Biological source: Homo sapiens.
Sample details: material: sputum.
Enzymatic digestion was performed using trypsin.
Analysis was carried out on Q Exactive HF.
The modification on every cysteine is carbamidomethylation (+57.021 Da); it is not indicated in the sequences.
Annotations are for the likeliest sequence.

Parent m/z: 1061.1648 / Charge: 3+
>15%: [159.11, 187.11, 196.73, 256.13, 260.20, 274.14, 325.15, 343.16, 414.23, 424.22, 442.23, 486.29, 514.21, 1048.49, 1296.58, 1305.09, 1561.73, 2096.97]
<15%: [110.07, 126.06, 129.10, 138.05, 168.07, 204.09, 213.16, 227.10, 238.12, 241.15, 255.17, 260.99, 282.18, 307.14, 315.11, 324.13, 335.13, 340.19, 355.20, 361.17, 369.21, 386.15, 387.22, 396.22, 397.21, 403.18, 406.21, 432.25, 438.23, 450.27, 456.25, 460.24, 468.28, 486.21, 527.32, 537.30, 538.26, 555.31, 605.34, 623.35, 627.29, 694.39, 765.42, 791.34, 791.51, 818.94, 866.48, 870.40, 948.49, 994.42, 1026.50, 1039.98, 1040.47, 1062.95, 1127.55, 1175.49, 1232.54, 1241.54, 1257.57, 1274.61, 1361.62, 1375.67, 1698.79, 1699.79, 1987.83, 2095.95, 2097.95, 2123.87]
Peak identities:
- y2, 260.20
- y4, 486.29
- y5, 623.35
- y6, 694.39
- y7, 765.42
- y8, 866.48
- y9, 1026.50
- y10, 1127.55
- y11, 1274.61
- y12, 1375.67
- y14, 1561.73
- y15, 1698.79
- y18, 2095.95
- y18^2, 1048.49
- y23^2, 1305.09
- y24^2, 1361.62
- b2, 187.11
- b3, 274.14
- b4, 361.17
- b5, 460.24
- y1-18, 129.10
- y4-18, 468.28
- y5-18, 605.34
- y18-17^2, 1039.98
- y23-17^2, 1296.58
- b3-18, 256.13
- b4-18, 343.16
- b5-18, 442.23
- b6-18, 555.31
- a2, 159.11
- a5, 432.25
- internal-VL, 213.16
- internal-PE, 227.10
- internal-PGC, 315.11
- internal-HGE, 324.13
- internal-PEL, 340.19
- internal-PGCA, 386.15
- internal-SSVL, 387.22
- internal-PGCAQ, 514.21
- immonium H, 110.07
- y15 iso1, 1699.79
Best match: SVSSVLPGCAQPWNHGETFTCTAAHPELK (confidence 0.99)
Formula: C138H209N39O44S2; Error: -1.0 ppm